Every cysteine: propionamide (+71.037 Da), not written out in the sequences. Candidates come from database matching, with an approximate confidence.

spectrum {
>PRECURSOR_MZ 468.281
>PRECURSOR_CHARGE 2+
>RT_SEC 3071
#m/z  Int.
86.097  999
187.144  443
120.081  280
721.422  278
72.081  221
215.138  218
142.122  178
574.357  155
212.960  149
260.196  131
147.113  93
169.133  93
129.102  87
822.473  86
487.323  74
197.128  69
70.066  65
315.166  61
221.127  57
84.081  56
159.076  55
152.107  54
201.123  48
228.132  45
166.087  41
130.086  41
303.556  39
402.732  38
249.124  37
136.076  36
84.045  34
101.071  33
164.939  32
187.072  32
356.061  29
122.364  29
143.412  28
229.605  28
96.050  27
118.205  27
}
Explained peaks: 147.11 is y1 +K; 260.20 is y2 +L; 487.32 is y4 +VQ; 574.36 is y5 +S; 721.42 is y6 +F; 822.47 is y7 +T; 215.14 is b2 +LT; 129.10 is y1-H2O; 130.09 is y1-NH3; 402.73 is y7-H2O 2+; 197.13 is b2-H2O; 187.14 is a2; 221.13 is int(TF-CO); 228.13 is int(VQ); 249.12 is int(TF); 315.17 is int(SVQ); 72.08 is Imm-V; 84.05 is Imm-Q-NH3; 84.08 is Imm-K-NH3; 86.10 is Imm-L/I; 101.07 is Imm-Q; 120.08 is Imm-F
Top candidate: LTFSVQLK - almost certain, 99%
Molecular formula: C44H74N10O12; Share of listed intensity explained: 78%; Bonds covered: 6 of 7; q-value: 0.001

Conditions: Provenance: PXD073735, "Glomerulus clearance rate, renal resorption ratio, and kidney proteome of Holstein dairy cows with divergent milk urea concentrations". The origin of the sample is Bos taurus. Sample conditions: strain: German Holstein; material: kidney cortex and medulla; medium: total mixed ration, 15% crude protein. Digestion: trypsin. MS used: Q Exactive HF.